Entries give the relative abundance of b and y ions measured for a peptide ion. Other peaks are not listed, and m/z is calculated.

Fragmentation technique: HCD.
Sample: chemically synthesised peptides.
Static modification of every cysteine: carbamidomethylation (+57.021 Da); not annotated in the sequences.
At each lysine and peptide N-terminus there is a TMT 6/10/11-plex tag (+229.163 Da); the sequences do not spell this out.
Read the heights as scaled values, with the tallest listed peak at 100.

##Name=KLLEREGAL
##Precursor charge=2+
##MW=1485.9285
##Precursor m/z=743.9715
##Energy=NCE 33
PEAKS
132.1019 = 3 "y1"
471.8231 = 16 "b4^2"
545.3042 = 79 "y5"
549.8736 = 71 "b5^2"
587.4281 = 46 "b1"
614.3949 = 55 "b6^2"
642.9056 = 37 "b7^2"
678.4242 = 100 "b8^2"
700.5121 = 13 "b2"
787.4308 = 19 "y7"
813.5963 = 14 "b3"
900.5149 = 33 "y8"
942.6389 = 42 "b4"
END

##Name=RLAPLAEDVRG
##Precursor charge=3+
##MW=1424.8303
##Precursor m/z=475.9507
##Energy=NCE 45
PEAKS
193.6393 = 30 "b1^2"
232.1404 = 6 "y2"
250.1813 = 5 "b2^2"
285.6999 = 10 "b3^2"
331.2088 = 100 "y3"
334.2263 = 23 "b4^2"
386.2713 = 9 "b1"
390.7683 = 15 "b5^2"
426.2869 = 11 "b6^2"
446.2358 = 6 "y4"
490.8082 = 8 "b7^2"
499.3554 = 3 "b2"
548.3217 = 16 "b8^2"
570.3925 = 4 "b3"
575.2784 = 4 "y5"
646.3155 = 11 "y6"
667.4453 = 2 "b4"
759.3995 = 5 "y7"
780.5293 = 3 "b5"
851.5665 = 1 "b6"
856.4523 = 3 "y8"
927.4894 = 1 "y9"
END

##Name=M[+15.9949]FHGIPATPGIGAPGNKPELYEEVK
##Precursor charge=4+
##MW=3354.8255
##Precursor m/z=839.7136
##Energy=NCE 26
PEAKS
331.1701 = 4 "b3^2"
359.6808 = 22 "b4^2"
376.2757 = 8 "y1"
416.2229 = 39 "b5^2"
464.7492 = 4 "b6^2"
475.3441 = 4 "y2"
500.2678 = 20 "b7^2"
550.7916 = 33 "b8^2"
604.3867 = 4 "y3"
618.3397 = 2 "y8^2"
621.0206 = 18 "y12^3"
627.8287 = 18 "b10^2"
644.6996 = 2 "y13^3"
661.3329 = 6 "b3"
684.3708 = 14 "b11^2"
712.8815 = 14 "b12^2"
718.3544 = 8 "b4"
733.4293 = 4 "y4"
748.4001 = 22 "b13^2"
752.7595 = 61 "y17^3"
786.4421 = 10 "y18^3"
796.9686 = 2 "y9^2"
831.4385 = 80 "b5"
842.4720 = 24 "y20^3"
882.5009 = 6 "y11^2"
896.4927 = 4 "y5"
931.0272 = 100 "y12^2"
966.5458 = 12 "y13^2"
995.0565 = 55 "y14^2"
999.5283 = 6 "b7"
1009.5767 = 2 "y6"
1051.5985 = 6 "y15^2"
1080.1093 = 10 "y16^2"
1100.5760 = 18 "b8"
1128.6356 = 65 "y17^2"
1179.1594 = 6 "y18^2"
1235.6721 = 6 "y8"
1263.2045 = 10 "y20^2"
END

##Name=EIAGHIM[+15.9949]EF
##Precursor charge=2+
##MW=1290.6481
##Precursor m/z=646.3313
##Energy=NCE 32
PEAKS
166.0863 = 2 "y1"
295.1288 = 2 "y2"
359.2128 = 6 "b1"
369.2108 = 100 "b5^2"
425.7528 = 38 "b6^2"
442.1642 = 15 "y3"
472.2969 = 7 "b2"
499.2705 = 61 "b7^2"
543.3340 = 11 "b3"
555.2483 = 3 "y4"
563.7919 = 28 "b8^2"
600.3555 = 57 "b4"
692.3073 = 1 "y5"
737.4144 = 80 "b5"
749.3287 = 1 "y6"
850.4984 = 20 "b6"
END

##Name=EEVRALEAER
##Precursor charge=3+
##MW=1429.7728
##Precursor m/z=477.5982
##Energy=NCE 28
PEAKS
175.1190 = 31 "y1"
309.1663 = 1 "y5^2"
359.2128 = 5 "b1"
372.2161 = 14 "b4^2"
375.1987 = 9 "y3"
407.7346 = 2 "b5^2"
464.2767 = 2 "b6^2"
472.2696 = 100 "y8^2"
488.2554 = 44 "b2"
504.2412 = 6 "y4"
528.7980 = 11 "b7^2"
536.7909 = 3 "y9^2"
564.3165 = 7 "b8^2"
587.3238 = 2 "b3"
617.3253 = 2 "y5"
628.8378 = 27 "b9^2"
688.3624 = 4 "y6"
END